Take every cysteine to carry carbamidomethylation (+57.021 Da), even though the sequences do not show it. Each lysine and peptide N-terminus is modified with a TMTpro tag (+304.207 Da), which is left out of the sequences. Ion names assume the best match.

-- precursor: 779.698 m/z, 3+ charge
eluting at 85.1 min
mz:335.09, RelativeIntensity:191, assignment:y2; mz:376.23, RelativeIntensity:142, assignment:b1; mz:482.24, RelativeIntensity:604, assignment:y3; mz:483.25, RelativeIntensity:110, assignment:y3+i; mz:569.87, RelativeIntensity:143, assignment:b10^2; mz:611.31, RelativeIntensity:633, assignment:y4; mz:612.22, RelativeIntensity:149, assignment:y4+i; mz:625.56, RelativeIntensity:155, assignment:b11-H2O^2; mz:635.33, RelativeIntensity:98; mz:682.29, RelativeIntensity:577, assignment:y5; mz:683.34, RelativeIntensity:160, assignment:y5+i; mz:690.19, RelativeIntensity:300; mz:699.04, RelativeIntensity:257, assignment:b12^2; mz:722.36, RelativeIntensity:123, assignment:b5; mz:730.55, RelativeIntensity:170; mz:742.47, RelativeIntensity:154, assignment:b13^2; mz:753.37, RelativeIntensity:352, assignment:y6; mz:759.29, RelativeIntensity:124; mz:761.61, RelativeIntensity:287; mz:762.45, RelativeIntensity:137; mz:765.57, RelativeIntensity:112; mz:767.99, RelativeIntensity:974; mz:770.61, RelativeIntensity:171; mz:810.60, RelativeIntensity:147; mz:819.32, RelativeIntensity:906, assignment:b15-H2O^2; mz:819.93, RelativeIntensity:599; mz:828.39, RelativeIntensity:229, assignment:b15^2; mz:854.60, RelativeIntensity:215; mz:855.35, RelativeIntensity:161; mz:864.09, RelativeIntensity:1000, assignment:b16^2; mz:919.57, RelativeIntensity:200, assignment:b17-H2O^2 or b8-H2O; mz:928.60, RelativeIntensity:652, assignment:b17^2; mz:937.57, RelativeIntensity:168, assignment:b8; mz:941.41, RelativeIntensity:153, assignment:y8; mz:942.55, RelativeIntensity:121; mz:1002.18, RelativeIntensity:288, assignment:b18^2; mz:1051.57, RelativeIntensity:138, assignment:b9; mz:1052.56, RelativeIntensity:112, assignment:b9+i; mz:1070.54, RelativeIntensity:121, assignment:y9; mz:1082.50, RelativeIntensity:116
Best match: ATGTSSGANSEESTAAEFCR
Est. probability: 99%
Molecular formula: C87[13C]7H150N26[15N]2O39S | Calculated monoisotopic mass: 2336.0511 Da | Explained intensity: 67% | Bonds covered: 13 of 19 | Species: Homo sapiens | Measured neutral mass: 2336.072 Da

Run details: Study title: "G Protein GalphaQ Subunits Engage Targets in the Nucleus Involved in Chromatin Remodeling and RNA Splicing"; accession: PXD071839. organism=Homo sapiens. The digest was prepared with trypsin. Instrument used: Orbitrap Fusion. Fragmentation used: CID. Expect fragment mass errors of up to 0.5 m/z.